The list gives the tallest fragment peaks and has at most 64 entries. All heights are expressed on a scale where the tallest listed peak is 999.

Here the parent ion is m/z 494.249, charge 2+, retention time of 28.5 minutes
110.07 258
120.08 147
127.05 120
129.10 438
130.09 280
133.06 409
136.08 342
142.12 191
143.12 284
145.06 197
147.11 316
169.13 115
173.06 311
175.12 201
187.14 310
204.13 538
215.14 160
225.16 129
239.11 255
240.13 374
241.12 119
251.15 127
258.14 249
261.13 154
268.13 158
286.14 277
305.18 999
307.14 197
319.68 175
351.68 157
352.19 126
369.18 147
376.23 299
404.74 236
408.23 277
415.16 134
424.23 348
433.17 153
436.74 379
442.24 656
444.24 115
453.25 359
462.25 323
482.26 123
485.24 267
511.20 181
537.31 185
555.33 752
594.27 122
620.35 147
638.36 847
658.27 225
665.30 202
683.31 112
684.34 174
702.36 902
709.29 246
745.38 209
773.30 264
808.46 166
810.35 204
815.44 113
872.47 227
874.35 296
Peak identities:
147.11  y1
204.13  y2
305.18  y3
442.24  y4
555.33  y5
702.36  y6
351.68  y6++
815.44  y7
408.23  y7++
872.47  y8
436.74  y8++
173.06  b2
286.14  b3
433.17  b4
683.31  b6
129.10  y1-H2O
130.09  y1-NH3
424.23  y4-H2O
537.31  y5-H2O
638.36  y6-CH4SO
684.34  y6-H2O
319.68  y6-CH4SO++
376.23  y7-CH4SO++
808.46  y8-CH4SO
404.74  y8-CH4SO++
268.13  b3-H2O
369.18  b4-CH4SO
415.16  b4-H2O
482.26  b5-CH4SO
665.30  b6-H2O
145.06  a2
258.14  a3
462.25  prec-CH4SO++
485.24  prec-H2O++
239.11  int. HT
251.15  int. LH
261.13  int. LM(+15.99)
352.19  int. LHT
110.07  imm H
Rank 1: N(+0.98)GLM(+15.99)LHTGK, secure, 99%
Modified residues: deamidation on N1 and oxidation on M4
Theoretical neutral mass: 986.4855 Da
Share of listed intensity explained: 69%
Bond coverage: 8 of 8
Observed mass: 986.483 Da

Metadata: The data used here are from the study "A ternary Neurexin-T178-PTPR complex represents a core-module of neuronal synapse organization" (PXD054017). Species listed for the study: Mus musculus and Rattus norvegicus. The proteins underwent trypsin digestion.